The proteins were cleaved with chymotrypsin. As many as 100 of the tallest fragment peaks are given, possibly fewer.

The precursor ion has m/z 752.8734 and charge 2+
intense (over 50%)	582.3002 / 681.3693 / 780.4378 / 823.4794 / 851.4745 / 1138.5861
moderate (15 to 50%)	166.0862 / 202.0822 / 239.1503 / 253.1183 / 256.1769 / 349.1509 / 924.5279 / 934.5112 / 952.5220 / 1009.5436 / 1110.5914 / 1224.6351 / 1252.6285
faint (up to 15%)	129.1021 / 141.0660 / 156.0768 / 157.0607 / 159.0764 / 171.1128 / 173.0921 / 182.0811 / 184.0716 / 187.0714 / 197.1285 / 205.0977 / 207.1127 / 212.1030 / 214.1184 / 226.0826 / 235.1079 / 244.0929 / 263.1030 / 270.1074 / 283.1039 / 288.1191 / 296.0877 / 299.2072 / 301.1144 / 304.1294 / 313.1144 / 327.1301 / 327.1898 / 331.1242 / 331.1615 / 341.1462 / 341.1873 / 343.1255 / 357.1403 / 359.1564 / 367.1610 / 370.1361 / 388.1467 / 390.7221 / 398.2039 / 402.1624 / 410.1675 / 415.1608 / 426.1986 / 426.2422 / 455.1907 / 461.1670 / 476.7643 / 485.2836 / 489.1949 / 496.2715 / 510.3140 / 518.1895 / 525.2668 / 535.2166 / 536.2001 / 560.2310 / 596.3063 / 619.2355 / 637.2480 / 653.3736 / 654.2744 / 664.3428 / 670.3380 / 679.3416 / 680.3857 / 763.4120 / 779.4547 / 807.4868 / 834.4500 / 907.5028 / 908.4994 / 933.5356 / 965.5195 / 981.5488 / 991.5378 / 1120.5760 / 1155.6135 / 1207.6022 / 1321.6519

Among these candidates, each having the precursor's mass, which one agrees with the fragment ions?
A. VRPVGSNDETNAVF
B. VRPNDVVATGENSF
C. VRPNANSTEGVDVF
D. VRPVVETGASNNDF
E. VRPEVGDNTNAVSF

VRPNDVVATGENSF, labeled B.

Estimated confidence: 0.99
Marked peaks:
ion	m/z
internal TG-H2O	141.0660
internal TG	159.0764
y1	166.0862
internal VA	171.1128
internal AT	173.0921
internal NS-H2O	184.0716
internal GE	187.0714
internal NS	202.0822
internal PN	212.1030
internal EN-H2O	226.0826
y2-H2O	235.1079
b2-NH3	239.1503
internal EN	244.0929
y2	253.1183
b2	256.1769
internal TGE-H2O	270.1074
internal GEN-H2O	283.1039
internal TGE	288.1191
internal GEN	301.1144
internal ENS-H2O	313.1144
internal PND	327.1301
internal ENS	331.1242
y3-H2O	349.1509
internal ATGE	359.1564
y3	367.1610
internal GENS	388.1467
b7++	390.7221
internal TGEN	402.1624
internal PNDV	426.1986
b8++	426.2422
b9++	476.7643
b10-H2O++	496.2715
internal PNDVV	525.2668
y5-H2O	535.2166
y5-NH3	536.2001
b5	582.3002
internal PNDVVA	596.3063
y6-NH3	637.2480
a6	653.3736
y6	654.2744
b6-NH3	664.3428
b13++	670.3380
b6	681.3693
b7-NH3	763.4120
b7	780.4378
a8	823.4794
b8-NH3	834.4500
b8	851.4745
a9	924.5279
b9-H2O	934.5112
b9	952.5220
a10	981.5488
b10-H2O	991.5378
b10	1009.5436
a11	1110.5914
b11-H2O	1120.5760
b11	1138.5861
a12	1224.6351
b12	1252.6285
b13-H2O	1321.6519